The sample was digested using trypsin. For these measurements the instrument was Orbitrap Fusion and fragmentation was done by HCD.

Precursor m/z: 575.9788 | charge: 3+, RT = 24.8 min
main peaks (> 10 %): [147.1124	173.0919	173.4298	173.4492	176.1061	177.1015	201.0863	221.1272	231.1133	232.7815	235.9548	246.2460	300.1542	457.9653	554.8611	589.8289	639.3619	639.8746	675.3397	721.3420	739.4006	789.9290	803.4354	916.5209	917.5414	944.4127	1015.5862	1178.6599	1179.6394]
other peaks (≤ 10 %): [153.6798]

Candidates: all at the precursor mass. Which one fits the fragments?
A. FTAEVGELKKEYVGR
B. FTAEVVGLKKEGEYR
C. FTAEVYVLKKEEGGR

Select C (FTAEVYVLKKEEGGR).

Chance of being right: 99%
Peak annotations: a2 221.1272; b2-H2O 231.1133; internal AEV 300.1542; y10²⁺ 589.8289; y11²⁺ 639.3619; y6 675.3397; y13²⁺ 739.4006; y14²⁺ 789.9290; y7 803.4354; y8 916.5209; y9 1015.5862; y10 1178.6599